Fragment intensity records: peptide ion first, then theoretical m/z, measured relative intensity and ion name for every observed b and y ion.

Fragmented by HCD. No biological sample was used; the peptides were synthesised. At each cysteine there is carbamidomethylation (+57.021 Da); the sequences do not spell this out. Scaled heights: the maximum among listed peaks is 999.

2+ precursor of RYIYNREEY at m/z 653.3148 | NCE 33
182.081 699 y1
320.172 160 b2
433.256 410 b3
433.735 280 b6 2+
498.257 370 b7 2+
562.778 999 b8 2+
596.319 360 b4
710.362 410 b5
873.374 470 y6
986.458 559 y7
1149.521 549 y8

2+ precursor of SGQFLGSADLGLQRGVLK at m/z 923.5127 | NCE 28
145.061 60 b2
147.113 100 y1
260.197 200 y2
273.119 500 b3
359.265 20 y3
416.287 90 y4
420.188 480 b4
492.322 20 y9 2+
533.272 260 b5
572.388 80 y5
590.293 80 b6
628.870 30 y12 2+
657.380 190 y13 2+
677.325 50 b7
700.446 100 y6
713.922 220 y14 2+
744.384 20 b15 2+
748.362 60 b8
787.457 320 y15 2+
793.918 70 b16 2+
813.531 60 y7
850.460 60 b17 2+
851.486 80 y16 2+
863.389 180 b9
870.552 340 y8
879.997 50 y17 2+
976.473 40 b10
983.636 599 y9
1033.495 20 b11
1098.663 250 y10
1169.700 210 y11
1256.732 220 y12
1313.754 999 y13
1426.838 290 y14
1430.739 40 b14
1487.760 20 b15
1573.906 90 y15
1586.828 110 b16
1699.913 40 b17

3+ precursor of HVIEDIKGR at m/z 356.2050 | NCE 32
175.119 140 y1
180.621 40 y3 2+
232.140 539 y2
237.135 519 b2
237.163 190 y4 2+
294.677 10 y5 2+
350.219 140 b3
359.198 30 y6 2+
360.235 999 y3
415.740 30 y7 2+
473.319 140 y4
479.261 80 b4
588.346 130 y5
594.288 170 b5
717.389 210 y6
830.473 40 y7

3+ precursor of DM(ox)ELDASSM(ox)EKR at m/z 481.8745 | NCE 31
175.119 270 y1
263.070 599 b2
290.150 70 y4 2+
303.214 230 y2
333.666 220 y5 2+
377.182 330 y6 2+
392.112 300 b3
412.700 619 y7 2+
432.257 200 y3
470.214 999 y8 2+
505.196 30 b4
526.756 899 y9 2+
579.292 150 y4
591.277 729 y10 2+
666.324 340 y5
753.356 390 y6
824.393 220 y7
939.420 290 y8

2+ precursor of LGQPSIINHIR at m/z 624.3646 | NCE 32
171.113 90 b2
175.119 70 y1
288.203 40 y2
299.171 120 b3
383.240 20 y6 2+
425.262 40 y3
426.756 40 y7 2+
475.283 430 y8 2+
539.305 150 y4
567.823 20 y10 2+
596.340 10 b6
652.389 210 y5
765.473 90 y6
852.505 170 y7
949.558 999 y8
1134.638 20 y10

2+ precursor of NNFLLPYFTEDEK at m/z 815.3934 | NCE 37
147.113 50 y1
229.093 939 b2
276.155 140 y2
376.162 999 b3
391.182 120 y3
489.246 80 b4
514.732 10 y8 2+
520.225 100 y4
621.273 240 y5
768.341 210 y6
931.404 90 y7
1028.457 480 y8
1141.541 120 y9
1254.625 30 y10

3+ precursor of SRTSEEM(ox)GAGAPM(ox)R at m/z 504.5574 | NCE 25
175.119 10 y1
210.107 70 y3 2+
244.140 30 b2
245.626 30 y4 2+
274.136 20 y5 2+
309.655 40 y6 2+
338.166 20 y7 2+
345.188 20 b3
345.656 40 b6 2+
411.683 120 y8 2+
419.207 300 y3
432.220 20 b4
447.685 340 b8 2+
476.205 10 y9 2+
483.203 400 b9 2+
490.244 90 y4
511.714 100 b10 2+
547.266 999 y5
561.263 130 b5
618.303 110 y6
675.324 420 y7
690.305 290 b6
822.360 20 y8
837.341 90 b7
894.362 210 b8
965.399 30 b9
1022.421 30 b10
1093.458 20 b11

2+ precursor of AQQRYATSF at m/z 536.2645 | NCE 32
166.086 999 y1
200.103 300 b2
253.118 889 y2
324.167 30 b5 2+
328.162 20 b3
354.166 60 y3
359.685 50 b6 2+
410.209 60 b7 2+
484.263 210 b4
500.746 30 y8 2+
647.326 190 b5
718.363 539 b6
744.367 170 y6
819.411 709 b7
872.426 789 y7
906.443 390 b8
1000.485 20 y8

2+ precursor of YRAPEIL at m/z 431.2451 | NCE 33
132.102 260 y1
245.186 50 y2
309.156 20 b5 2+
320.172 40 b2
391.209 100 b3
617.304 999 b5
730.388 150 b6

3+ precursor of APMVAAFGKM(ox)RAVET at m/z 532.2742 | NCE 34
120.066 879 y1
169.097 719 b2
300.138 110 b3
348.177 120 y3
399.206 280 b4
454.237 140 y8 2+
470.243 270 b5
527.771 330 y9 2+
541.280 80 b6
563.290 300 y10 2+
575.315 170 y5
588.804 330 b11 2+
598.808 779 y11 2+
648.342 929 y12 2+
713.863 999 y13 2+
722.350 330 y6
762.389 170 y14 2+
850.445 130 y7
907.467 490 y8
1054.535 260 y9
1125.572 110 y10
1196.609 200 y11

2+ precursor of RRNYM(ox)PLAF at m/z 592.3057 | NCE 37
166.086 999 y1
237.123 413 y2
295.662 126 b4 2+
313.210 115 b2
369.179 195 b5 2+
417.706 172 b6 2+
427.252 80 b3
447.260 253 y4
474.248 310 b7 2+
509.766 138 b8 2+
590.316 92 b4
737.351 34 b5